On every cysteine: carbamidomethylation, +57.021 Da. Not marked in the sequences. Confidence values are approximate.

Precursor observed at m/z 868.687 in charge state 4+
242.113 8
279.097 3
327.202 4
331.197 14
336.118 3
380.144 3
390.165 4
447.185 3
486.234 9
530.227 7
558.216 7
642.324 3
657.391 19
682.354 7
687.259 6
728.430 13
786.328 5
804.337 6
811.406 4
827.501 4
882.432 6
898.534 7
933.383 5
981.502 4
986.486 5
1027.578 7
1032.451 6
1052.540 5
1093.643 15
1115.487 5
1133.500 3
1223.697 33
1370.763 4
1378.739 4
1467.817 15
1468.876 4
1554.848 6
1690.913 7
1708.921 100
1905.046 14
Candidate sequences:
  EEGPYEVEVTYDGVPVPGSPFPVEAVAPTKPSK (prob. 0.99)
Explained intensity: 83%
Species: Rattus norvegicus
Observed mass: 3470.719 Da
Matched peaks:
- y3, 331.197
- y6, 657.391
- y7, 728.430
- y8, 827.501
- y9, 898.534
- y10, 1027.578
- y12, 1223.697
- y13, 1370.763
- y14, 1467.817
- y15, 1554.848
- y17, 1708.921
- y19, 1905.046
- b7, 804.337
- b8, 933.383
- b9, 1032.451
- b10, 1133.500
- y17-H2O, 1690.913
- b5-H2O, 558.216
- b6-H2O, 687.259
- b7-H2O, 786.328
- b10-H2O, 1115.487
- internal PGS, 242.113
- internal YD, 279.097
- internal PTK, 327.202
- internal YDG, 336.118
- internal TYD, 380.144
- internal PYE, 390.165
- internal EGPY, 447.185
- internal PGSPF, 486.234

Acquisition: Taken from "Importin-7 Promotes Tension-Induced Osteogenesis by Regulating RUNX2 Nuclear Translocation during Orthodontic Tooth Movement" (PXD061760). organism=Rattus norvegicus. Sample conditions: material: bone marrow mesenchymal stem cells (lysate); pull-down: anti-IPO7 antibody; extract: immunoprecipitate. Peptides were generated by digestion with trypsin. Tandem mass spectra were obtained on Q Exactive. Processing: isotope clusters collapsed and converted to charge 1; other peaks left as measured.